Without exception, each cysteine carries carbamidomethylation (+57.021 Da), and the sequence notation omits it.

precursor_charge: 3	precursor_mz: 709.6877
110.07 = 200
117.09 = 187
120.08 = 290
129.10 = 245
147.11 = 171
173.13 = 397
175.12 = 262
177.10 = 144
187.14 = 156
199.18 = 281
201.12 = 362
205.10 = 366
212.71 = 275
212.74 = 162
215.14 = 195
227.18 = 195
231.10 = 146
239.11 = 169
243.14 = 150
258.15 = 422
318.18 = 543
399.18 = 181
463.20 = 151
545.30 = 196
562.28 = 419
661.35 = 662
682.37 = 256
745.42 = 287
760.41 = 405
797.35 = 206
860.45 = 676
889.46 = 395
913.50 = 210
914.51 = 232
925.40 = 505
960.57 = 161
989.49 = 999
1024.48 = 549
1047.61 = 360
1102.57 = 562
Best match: DTHLSNEQVITEVVNCIR, 90%
Molecular formula: C88H147N27O32S
Theoretical neutral mass: 2126.0426 Da
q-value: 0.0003
Protein's organism: Danio rerio
Precursor neutral mass: 2126.041 Da
Residues the ladder does not order: D1-E7, I10-T11, N15-I17
Matched peaks:
110.07 = 200 = imm. H
117.09 = 187 = n/a
120.08 = 290 = n/a
129.10 = 245 = n/a
147.11 = 171 = n/a
173.13 = 397 = n/a
175.12 = 262 = y1
177.10 = 144 = n/a
187.14 = 156 = n/a
199.18 = 281 = n/a
201.12 = 362 = n/a
205.10 = 366 = n/a
212.71 = 275 = n/a
212.74 = 162 = n/a
215.14 = 195 = n/a
227.18 = 195 = n/a
231.10 = 146 = n/a
239.11 = 169 = n/a
243.14 = 150 = n/a
258.15 = 422 = n/a
318.18 = 543 = n/a
399.18 = 181 = b7 2+
463.20 = 151 = b8 2+
545.30 = 196 = n/a
562.28 = 419 = y4
661.35 = 662 = y5
682.37 = 256 = n/a
745.42 = 287 = n/a
760.41 = 405 = y6
797.35 = 206 = b7
860.45 = 676 = n/a
889.46 = 395 = y7
913.50 = 210 = n/a
914.51 = 232 = n/a
925.40 = 505 = b8
960.57 = 161 = n/a
989.49 = 999 = n/a
1024.48 = 549 = b9
1047.61 = 360 = n/a
1102.57 = 562 = n/a

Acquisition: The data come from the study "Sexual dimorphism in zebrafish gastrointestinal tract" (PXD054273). This sample is of Danio rerio origin. Sample conditions: material: gastrointestinal tract. The proteins had been digested by trypsin. The spectra come from Q Exactive HF, and fragmentation was by HCD.